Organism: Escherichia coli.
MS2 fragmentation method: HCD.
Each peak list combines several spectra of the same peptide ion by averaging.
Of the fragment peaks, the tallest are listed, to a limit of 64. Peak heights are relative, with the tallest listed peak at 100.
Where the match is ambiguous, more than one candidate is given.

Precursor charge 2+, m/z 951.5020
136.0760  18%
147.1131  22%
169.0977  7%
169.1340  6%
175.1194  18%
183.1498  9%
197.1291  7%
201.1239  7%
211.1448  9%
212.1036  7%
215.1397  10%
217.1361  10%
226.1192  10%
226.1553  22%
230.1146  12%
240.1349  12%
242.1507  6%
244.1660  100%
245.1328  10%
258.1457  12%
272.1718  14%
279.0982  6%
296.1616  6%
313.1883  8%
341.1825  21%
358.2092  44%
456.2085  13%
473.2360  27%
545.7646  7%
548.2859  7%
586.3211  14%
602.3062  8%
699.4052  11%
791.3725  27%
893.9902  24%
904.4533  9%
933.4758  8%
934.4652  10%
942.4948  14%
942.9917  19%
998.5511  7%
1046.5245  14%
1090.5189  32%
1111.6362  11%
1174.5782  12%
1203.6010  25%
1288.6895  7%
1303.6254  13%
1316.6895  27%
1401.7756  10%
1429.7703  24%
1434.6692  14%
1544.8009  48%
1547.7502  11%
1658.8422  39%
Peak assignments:
y(1) +K: 147.1131
y(2) +P: 244.1660
y(3) +N: 358.2092
y(4) +D: 473.2360
y(5) +I: 586.3211
y(6) +L: 699.4052
y(9) +GEI: 998.5511
y(10) +I: 1111.6362
y(15)^2: 893.9902
b(2) +DY: 279.0982
b(4) +LR: 548.2859
b(6) +QD: 791.3725
b(7) +I: 904.4533
b(9) +GE: 1090.5189
b(9)^2: 545.7646
b(10) +I: 1203.6010
b(10)^2: 602.3062
b(11) +L: 1316.6895
b(12) +I: 1429.7703
b(13) +D: 1544.8009
b(14) +N: 1658.8422
y(2)-H2O: 226.1553
y(3)-NH3: 341.1825
y(4)-NH3: 456.2085
a(11): 1288.6895
a(12): 1401.7756
prec-H2O^2: 942.4948
prec-NH3^2: 942.9917
internal NP: 212.1036
imm. Y: 136.0760
Potential peptides:
  DYLRQDIGEILIDNPK	99%
Modifications: none | Calculated monoisotopic mass: 1900.9894 Da | Bonds covered: 12 of 15 | Protein match: Ribonuclease E (rne, P21513) | Position in protein: 220-235 | Species: Escherichia coli | Order not fixed by the main ion series: L3-R4, Q5-D6, G8-E9